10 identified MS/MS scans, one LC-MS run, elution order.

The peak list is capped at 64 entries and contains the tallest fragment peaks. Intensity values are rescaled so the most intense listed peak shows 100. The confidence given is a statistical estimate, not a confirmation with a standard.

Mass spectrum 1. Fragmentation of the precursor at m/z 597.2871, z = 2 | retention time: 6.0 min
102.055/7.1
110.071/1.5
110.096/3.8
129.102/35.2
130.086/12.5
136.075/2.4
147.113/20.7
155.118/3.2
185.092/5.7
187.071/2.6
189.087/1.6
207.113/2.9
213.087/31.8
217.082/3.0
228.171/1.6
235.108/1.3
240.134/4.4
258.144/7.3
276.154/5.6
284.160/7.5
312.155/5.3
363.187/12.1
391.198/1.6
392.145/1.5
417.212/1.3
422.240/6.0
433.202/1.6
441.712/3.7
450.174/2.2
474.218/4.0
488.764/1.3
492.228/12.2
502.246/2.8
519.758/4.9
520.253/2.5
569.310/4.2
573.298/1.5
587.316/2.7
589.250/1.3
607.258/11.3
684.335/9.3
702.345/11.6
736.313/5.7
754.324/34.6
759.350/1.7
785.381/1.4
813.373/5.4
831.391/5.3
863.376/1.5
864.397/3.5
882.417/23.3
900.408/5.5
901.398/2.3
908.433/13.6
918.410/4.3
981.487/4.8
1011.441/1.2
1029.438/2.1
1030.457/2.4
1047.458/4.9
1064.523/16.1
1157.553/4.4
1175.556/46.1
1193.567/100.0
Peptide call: KSSLGNDETDK
Est. probability: 0.90
Other contenders: nothing close
Annotated peaks:
102.055 E immonium
129.102 y1-H2O
130.086 y1-NH3
147.113 y1
240.134 int(SLG-H2O)
258.144 int(SLG)
363.187 y3
474.218 y4-H2O
492.228 y4
569.310 b6-H2O
587.316 b6
589.250 y5-H2O
607.258 y5
684.335 b7-H2O
702.345 b7
813.373 b8-H2O
831.391 b8
1029.438 b10-H2O
1047.458 b10
1193.567 parent

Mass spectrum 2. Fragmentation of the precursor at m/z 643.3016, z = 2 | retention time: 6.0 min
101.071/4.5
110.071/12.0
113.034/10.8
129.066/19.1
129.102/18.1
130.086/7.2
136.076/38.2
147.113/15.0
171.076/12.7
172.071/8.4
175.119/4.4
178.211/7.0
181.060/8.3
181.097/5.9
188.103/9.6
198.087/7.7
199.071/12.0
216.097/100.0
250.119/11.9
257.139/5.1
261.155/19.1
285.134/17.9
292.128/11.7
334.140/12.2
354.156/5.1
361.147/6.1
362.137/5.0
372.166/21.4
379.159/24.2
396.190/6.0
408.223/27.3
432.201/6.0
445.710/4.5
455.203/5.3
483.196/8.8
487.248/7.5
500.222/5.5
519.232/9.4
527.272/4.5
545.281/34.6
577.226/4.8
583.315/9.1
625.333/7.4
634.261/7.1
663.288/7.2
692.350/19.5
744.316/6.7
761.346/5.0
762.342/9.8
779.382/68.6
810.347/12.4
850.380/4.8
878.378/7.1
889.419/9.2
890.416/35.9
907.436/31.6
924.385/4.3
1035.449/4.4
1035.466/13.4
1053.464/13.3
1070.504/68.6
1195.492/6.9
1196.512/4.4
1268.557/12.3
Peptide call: TNYQSFHFNK
Est. probability: 0.99
Other contenders: nothing close
Annotated peaks:
101.071 Q immonium
110.071 H immonium
129.102 y1-H2O
130.086 y1-NH3
136.076 Y immonium
147.113 y1
188.103 a2
198.087 b2-H2O
199.071 b2-NH3
216.097 b2
257.139 int(FH-CO)
261.155 y2
285.134 int(FH)
292.128 int(YQ)
354.156 int(SFH-H2O)
361.147 b3-H2O
362.137 b3-NH3
372.166 int(SFH)
379.159 b3
408.223 y3
432.201 int(FHF)
445.710 y7-NH3^2
500.222 int(QSFH)
519.232 int(SFHF)
527.272 y4-H2O
545.281 y4
577.226 b5-NH3
692.350 y5
779.382 y6
850.380 a7
878.378 b7
890.416 y7-NH3
907.436 y7
1070.504 y8

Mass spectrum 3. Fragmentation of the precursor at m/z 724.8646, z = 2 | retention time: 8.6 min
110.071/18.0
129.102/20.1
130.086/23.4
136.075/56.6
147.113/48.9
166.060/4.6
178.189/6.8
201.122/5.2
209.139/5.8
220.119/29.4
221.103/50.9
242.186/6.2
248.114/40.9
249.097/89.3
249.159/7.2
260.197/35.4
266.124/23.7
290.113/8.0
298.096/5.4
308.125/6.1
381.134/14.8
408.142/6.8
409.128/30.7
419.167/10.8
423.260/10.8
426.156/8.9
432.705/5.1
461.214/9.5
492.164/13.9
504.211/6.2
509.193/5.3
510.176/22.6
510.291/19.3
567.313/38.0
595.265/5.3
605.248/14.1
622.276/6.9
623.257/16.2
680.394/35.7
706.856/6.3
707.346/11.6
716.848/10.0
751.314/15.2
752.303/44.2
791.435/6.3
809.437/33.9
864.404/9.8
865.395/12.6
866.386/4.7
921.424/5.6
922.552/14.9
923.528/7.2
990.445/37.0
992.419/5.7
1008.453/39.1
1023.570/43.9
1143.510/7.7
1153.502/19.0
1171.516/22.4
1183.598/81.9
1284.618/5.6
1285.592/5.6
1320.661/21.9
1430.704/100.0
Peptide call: QHC(cam)TLELGSYIK
Est. probability: 0.99
Other contenders: nothing close
Annotated peaks:
110.071 H immonium
129.102 y1-H2O
130.086 y1-NH3
136.075 Y immonium
147.113 y1
242.186 y2-H2O
248.114 b2-H2O
249.097 b2-NH3
260.197 y2
266.124 b2
290.113 int(GSY-H2O)
298.096 int(HC(cam))
308.125 int(GSY)
408.142 b3-H2O
409.128 b3-NH3
423.260 y3
426.156 b3
432.705 b7-H2O^2
461.214 b8-H2O^2
504.211 int(C(cam)TLE)
509.193 b4-H2O
510.176 b4-NH3
510.291 y4
567.313 y5
595.265 b10^2
622.276 b5-H2O
623.257 b5-NH3
680.394 y6
751.314 b6-H2O
752.303 b6-NH3
791.435 y7-H2O
809.437 y7
864.404 b7-H2O
865.395 b7-NH3
921.424 b8-H2O
1008.453 b9-H2O
1023.570 y9
1171.516 b10-H2O
1183.598 y10
1285.592 b11-NH3
1320.661 y11

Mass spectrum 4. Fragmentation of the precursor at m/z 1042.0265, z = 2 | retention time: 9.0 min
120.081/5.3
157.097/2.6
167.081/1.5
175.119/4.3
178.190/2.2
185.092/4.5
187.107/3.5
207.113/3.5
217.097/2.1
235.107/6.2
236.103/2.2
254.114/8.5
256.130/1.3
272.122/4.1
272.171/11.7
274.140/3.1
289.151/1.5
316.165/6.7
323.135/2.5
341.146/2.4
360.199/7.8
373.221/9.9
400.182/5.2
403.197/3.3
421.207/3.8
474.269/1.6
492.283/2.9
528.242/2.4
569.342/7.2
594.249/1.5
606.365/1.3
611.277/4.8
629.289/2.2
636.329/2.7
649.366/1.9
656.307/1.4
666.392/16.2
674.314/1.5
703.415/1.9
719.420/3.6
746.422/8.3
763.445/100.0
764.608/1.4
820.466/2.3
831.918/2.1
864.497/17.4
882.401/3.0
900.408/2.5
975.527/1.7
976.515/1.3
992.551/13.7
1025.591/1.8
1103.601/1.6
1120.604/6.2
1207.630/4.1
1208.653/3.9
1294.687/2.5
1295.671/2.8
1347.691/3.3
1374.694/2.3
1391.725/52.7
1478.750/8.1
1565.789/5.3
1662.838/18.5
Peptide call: FSVSPSSPSSQQTPPPVTPR
Est. probability: 0.99
Other contenders: nothing close
Annotated peaks:
120.081 F immonium
157.097 int(SP-CO)
167.081 int(SP-H2O)
175.119 y1
185.092 int(SP)
187.107 int(SV)
207.113 a2
217.097 b2-H2O
235.107 b2
254.114 int(SPS-H2O)
256.130 int(SVS-H2O)
272.122 int(SPS)
272.171 y2
274.140 int(SVS)
316.165 b3-H2O
373.221 y3
400.182 int(PSSQ)
403.197 b4-H2O
421.207 b4
492.283 int(PPPVT)
528.242 int(PSSQQ)
569.342 y5
629.289 int(PSSQQT)
649.366 y6-NH3
666.392 y6
674.314 b7-H2O
746.422 y7-NH3
763.445 y7
831.918 y16^2
864.497 y8
975.527 y9-NH3
992.551 y9
1120.604 y10
1207.630 y11
1374.694 y13-NH3
1391.725 y13
1478.750 y14
1565.789 y15
1662.838 y16

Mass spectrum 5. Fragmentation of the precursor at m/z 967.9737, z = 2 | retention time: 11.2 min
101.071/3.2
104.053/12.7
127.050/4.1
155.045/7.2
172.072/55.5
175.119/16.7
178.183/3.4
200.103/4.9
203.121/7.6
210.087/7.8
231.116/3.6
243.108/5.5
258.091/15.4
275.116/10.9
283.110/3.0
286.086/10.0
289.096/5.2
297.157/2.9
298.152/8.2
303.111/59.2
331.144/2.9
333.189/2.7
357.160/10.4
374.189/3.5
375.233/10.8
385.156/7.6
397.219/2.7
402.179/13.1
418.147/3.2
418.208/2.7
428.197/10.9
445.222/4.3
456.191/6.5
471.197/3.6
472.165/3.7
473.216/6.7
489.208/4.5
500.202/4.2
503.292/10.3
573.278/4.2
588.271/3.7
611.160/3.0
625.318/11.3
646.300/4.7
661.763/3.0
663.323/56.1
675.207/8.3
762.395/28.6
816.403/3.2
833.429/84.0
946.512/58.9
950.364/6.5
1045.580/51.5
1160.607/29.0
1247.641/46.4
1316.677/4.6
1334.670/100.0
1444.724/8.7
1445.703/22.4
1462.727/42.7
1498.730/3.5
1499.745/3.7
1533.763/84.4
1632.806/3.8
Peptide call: GNMVAQSSDVIAVC(cam)QSLR
Est. probability: 0.99
Other contenders: nothing close
Annotated peaks:
101.071 Q immonium
104.053 M immonium
155.045 b2-NH3
172.072 b2
175.119 y1
200.103 int(AQ)
203.121 int(MV-CO)
231.116 int(MV)
275.116 a3
286.086 b3-NH3
289.096 int(C(cam)Q)
303.111 b3
331.144 int(AVC(cam))
375.233 y3
385.156 b4-NH3
402.179 b4
445.222 a5
456.191 b5-NH3
473.216 b5
489.208 int(C(cam)QSL)
503.292 y4
646.300 y5-NH3
663.323 y5
762.395 y6
816.403 y7-NH3
833.429 y7
946.512 y8
1045.580 y9
1160.607 y10
1247.641 y11
1334.670 y12
1444.724 y13-H2O
1445.703 y13-NH3
1462.727 y13
1533.763 y14

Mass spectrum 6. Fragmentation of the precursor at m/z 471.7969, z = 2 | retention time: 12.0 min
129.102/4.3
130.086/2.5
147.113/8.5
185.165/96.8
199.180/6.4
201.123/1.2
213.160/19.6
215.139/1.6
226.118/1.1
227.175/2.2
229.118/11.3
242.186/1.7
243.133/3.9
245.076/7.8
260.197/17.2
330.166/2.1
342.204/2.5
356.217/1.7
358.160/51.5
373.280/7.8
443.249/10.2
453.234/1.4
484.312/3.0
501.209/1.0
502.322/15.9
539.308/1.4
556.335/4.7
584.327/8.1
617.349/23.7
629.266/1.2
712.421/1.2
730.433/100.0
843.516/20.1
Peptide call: VIIDELIK
Est. probability: 0.85
Other contenders: VLLDEILK [0.10]
Annotated peaks (top candidate):
129.102 y1-H2O
130.086 y1-NH3
147.113 y1
185.165 a2
199.180 int(II-CO)
201.123 int(ID-CO)
213.160 b2
215.139 int(EL-CO)
227.175 int(II)
229.118 int(ID)
242.186 y2-H2O
243.133 int(EL)
245.076 int(DE)
260.197 y2
342.204 int(IID)
356.217 int(ELI)
358.160 int(IDE)
373.280 y3
484.312 y4-H2O
502.322 y4
617.349 y5
712.421 y6-H2O
730.433 y6
843.516 y7

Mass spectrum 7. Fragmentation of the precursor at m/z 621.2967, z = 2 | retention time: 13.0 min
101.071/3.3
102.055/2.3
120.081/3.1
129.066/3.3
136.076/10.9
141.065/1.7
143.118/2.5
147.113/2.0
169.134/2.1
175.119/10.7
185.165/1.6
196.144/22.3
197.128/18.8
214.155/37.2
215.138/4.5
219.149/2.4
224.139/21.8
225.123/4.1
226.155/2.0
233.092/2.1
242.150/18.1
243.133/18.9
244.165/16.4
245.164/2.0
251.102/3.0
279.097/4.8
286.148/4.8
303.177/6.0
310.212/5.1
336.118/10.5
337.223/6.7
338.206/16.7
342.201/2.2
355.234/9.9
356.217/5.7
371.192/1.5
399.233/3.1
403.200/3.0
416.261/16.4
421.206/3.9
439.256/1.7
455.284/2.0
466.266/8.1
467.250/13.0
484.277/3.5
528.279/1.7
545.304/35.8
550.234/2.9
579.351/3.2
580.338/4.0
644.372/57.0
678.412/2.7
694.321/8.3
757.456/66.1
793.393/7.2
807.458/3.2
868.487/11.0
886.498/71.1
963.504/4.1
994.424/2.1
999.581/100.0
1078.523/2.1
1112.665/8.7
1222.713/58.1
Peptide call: YDGLVGMFDPK
Est. probability: 0.90
Other contenders: nothing close
Annotated peaks:
120.081 F immonium
136.076 Y immonium
147.113 y1
226.155 y2-H2O
244.165 y2
251.102 a2
279.097 b2
336.118 b3
694.321 y6
793.393 y7
963.504 y9
1078.523 y10

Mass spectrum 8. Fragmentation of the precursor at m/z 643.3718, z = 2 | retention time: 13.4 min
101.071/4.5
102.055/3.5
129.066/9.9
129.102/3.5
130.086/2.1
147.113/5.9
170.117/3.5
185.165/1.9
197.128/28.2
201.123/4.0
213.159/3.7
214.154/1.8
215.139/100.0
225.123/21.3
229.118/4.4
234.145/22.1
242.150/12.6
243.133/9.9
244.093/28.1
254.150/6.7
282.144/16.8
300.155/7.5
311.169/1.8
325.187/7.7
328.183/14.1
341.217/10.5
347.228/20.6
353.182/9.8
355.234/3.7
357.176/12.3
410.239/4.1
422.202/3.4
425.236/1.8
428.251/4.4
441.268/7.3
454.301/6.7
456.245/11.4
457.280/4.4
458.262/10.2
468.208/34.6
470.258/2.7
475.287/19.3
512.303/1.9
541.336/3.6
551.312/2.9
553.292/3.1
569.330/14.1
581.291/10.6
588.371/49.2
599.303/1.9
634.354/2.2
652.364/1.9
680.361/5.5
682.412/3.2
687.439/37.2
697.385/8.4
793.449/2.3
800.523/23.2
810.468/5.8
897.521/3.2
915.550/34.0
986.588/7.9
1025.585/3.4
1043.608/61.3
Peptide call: EIGADLVLQISK
Est. probability: 0.99
Other contenders: nothing close
Annotated peaks:
101.071 Q immonium
102.055 a1
129.066 int(GA)
129.102 y1-H2O
130.086 y1-NH3
147.113 y1
185.165 int(LV-CO)
201.123 int(IS)
213.159 int(LV)
214.154 int(LQ-CO)
215.139 a2
225.123 b2-H2O
229.118 int(DL)
234.145 y2
242.150 int(LQ)
243.133 b2
244.093 int(GAD)
282.144 b3-H2O
300.155 b3
341.217 int(VLQ)
347.228 y3
353.182 b4-H2O
355.234 int(LQI)
357.176 int(IGAD)
441.268 int(DLVL)
454.301 int(LVLQ)
457.280 y4-H2O
458.262 y4-NH3
468.208 b5-H2O
475.287 y4
581.291 b6-H2O
588.371 y5
599.303 b6
680.361 b7-H2O
687.439 y6
793.449 b8-H2O
800.523 y7
915.550 y8
986.588 y9
1043.608 y10

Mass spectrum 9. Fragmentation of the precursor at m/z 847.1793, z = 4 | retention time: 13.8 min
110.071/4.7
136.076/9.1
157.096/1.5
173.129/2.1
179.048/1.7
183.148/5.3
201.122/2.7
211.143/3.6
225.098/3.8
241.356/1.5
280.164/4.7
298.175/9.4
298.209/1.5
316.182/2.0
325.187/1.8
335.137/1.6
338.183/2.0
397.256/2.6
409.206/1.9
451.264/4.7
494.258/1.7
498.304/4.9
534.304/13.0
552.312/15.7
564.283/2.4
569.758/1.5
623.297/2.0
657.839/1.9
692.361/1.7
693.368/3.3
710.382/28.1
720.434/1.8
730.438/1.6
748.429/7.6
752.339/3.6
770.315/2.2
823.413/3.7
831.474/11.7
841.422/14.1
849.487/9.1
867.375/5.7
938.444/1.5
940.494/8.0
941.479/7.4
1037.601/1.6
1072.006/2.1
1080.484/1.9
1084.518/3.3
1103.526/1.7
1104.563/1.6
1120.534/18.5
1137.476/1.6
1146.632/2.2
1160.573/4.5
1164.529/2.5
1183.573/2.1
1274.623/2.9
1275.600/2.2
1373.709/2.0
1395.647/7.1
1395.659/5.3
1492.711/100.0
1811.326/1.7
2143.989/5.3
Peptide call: HSLLTPVTPLSPPGLEEEDVNGYVMPDTHLK
Est. probability: 0.99
Other contenders: nothing close
Annotated peaks:
110.071 H immonium
136.076 Y immonium
173.129 int(SL-CO)
183.148 int(PL-CO)
201.122 int(SL)
211.143 int(PL)
225.098 b2
280.164 int(TPV-H2O)
298.175 int(TPV)
316.182 b6-H2O^2
325.187 b6^2
335.137 int(NGY)
338.183 b3
397.256 y3
451.264 b4
494.258 int(PPGLE)
498.304 y4
534.304 b5-H2O
552.312 b5
693.368 y6-NH3
710.382 y6
748.429 b7
823.413 y7-H2O
831.474 b8-H2O
841.422 y7
849.487 b8
940.494 y8
1072.006 y19^2
1104.563 b21-H2O^2
1120.534 y20^2
1160.573 y10
1274.623 y11
1373.709 y12

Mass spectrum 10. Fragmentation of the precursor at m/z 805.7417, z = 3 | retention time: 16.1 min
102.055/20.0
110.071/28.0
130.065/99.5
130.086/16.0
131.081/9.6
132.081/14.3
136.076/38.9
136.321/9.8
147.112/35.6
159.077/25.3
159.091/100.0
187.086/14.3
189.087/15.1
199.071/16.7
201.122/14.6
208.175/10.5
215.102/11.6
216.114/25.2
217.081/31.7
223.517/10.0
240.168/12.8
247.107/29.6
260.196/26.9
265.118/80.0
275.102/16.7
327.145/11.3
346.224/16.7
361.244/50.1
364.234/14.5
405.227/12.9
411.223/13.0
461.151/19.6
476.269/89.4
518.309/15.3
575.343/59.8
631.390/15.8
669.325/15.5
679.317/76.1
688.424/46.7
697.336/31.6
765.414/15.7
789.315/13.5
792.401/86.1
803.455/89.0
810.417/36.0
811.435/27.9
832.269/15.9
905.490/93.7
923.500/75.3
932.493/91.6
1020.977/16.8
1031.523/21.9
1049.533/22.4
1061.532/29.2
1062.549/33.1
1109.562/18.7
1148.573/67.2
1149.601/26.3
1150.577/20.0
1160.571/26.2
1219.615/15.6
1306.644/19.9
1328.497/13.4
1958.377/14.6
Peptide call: EYGPIHILWSASEEDLVDTLK
Est. probability: 0.99
Other contenders: nothing close
Annotated peaks:
102.055 a1
110.071 H immonium
130.086 y1-NH3
131.081 int(SA-CO)
136.076 Y immonium
147.112 y1
159.077 int(SA)
159.091 W immonium
189.087 int(SE-CO)
199.071 int(SE-H2O)
215.102 int(VD)
217.081 int(SE)
260.196 y2
265.118 a2
275.102 b2-H2O
361.244 y3
364.234 int(IHI)
405.227 int(GPIH)
461.151 int(SEED)
476.269 y4
575.343 y5
679.317 b6-H2O
688.424 y6
697.336 b6
792.401 b7-H2O
803.455 y7
810.417 b7
905.490 b8-H2O
923.500 b8
932.493 y8
1061.532 y9
1109.562 b9
1148.573 y10
1219.615 y11
1306.644 y12

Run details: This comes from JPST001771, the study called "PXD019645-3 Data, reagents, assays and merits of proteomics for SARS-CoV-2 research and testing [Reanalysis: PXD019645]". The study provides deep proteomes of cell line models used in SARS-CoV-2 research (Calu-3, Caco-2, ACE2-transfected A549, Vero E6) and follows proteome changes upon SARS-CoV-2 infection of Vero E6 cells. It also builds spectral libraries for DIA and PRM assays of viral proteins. Experimental condition: material: cells. Digestion was done with trypsin. Acquisition instrument: Orbitrap Fusion Lumos.